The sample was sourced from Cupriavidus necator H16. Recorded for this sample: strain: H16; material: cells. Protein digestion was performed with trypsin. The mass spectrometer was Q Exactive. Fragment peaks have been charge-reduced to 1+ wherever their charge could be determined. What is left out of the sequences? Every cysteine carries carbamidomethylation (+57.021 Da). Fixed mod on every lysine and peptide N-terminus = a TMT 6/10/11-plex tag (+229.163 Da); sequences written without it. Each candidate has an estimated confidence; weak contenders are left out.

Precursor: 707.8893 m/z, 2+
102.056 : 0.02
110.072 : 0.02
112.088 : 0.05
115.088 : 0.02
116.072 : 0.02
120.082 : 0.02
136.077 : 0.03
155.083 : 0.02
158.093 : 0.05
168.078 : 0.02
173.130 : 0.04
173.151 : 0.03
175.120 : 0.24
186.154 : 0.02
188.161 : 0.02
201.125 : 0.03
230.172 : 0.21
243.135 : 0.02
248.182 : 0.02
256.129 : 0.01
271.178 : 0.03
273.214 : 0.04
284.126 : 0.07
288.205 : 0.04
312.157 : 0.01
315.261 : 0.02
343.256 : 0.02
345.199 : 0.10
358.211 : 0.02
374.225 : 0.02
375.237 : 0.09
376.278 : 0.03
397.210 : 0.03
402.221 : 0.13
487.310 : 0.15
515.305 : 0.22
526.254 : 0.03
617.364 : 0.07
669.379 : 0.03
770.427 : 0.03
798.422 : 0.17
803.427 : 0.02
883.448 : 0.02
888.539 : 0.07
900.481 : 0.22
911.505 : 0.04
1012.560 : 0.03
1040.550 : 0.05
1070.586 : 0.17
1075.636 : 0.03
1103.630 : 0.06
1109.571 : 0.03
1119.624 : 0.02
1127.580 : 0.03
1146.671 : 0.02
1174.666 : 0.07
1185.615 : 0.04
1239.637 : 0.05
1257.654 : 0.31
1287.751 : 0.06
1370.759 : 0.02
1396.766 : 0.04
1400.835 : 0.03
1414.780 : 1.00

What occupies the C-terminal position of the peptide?
R = arginine.

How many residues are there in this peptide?
Length: 11 residues.

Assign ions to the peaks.
ion	m/z
immonium E	102.06
immonium R-NH3	112.09
int. PG	155.08
y1-NH3	158.09
int. SI-CO	173.13
y1	175.12
int. SI	201.13
whole tag	230.17
int. EL	243.14
y2-NH3	271.18
int. PGE	284.13
y2	288.21
b1	345.20
y3-NH3	358.21
a2	374.23
y3	375.24
int. LPGE	397.21
b2	402.22
a3	487.31
b3	515.31
int. PGELE	526.25
y5	617.36
b5	669.38
a6	770.43
b6	798.42
y7	803.43
y8-NH3	883.45
y8	900.48
b7	911.51
a8	1012.56
b8	1040.55
y10	1070.59
b9-H2O	1109.57
b9	1127.58
precursor	1414.78

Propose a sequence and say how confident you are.
DGLPGELESIR (prob. 99%)

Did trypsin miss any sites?
There are none.

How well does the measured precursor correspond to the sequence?
We calculate m/z 707.8906, so the error is -1.8 ppm.

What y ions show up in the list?
y1, y2, y3, y5, y7, y8 and y10.